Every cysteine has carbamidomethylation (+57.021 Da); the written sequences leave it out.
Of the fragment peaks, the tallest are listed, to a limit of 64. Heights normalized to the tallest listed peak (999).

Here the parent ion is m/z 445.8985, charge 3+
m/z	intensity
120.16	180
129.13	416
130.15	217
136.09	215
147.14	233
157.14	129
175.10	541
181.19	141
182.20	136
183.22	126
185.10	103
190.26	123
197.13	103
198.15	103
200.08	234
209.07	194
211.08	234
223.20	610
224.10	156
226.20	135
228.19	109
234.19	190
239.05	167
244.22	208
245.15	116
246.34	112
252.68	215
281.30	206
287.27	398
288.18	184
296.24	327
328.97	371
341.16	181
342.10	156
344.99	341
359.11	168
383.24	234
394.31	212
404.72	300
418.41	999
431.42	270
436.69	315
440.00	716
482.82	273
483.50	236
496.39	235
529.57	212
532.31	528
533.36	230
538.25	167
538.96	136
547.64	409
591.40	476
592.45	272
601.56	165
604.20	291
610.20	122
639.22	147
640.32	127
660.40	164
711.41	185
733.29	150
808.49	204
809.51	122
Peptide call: EEVSSLVINAM(ox)K [about even, 45%]
Measured neutral mass: 1334.674 Da
Ion assignments: 147.14 y1, 604.20 y11^2+, 532.31 b5, 129.13 y1-H2O, 440.00 precursor-H2O^3+, 533.36 b5 isotope

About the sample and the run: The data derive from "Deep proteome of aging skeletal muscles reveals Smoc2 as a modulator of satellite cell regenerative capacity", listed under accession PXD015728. Source species: Homo sapiens. Enzymatic digestion was performed using trypsin. Analysis was carried out on Orbitrap Fusion Lumos. The fragment scans are low resolution (about ±0.5 m/z).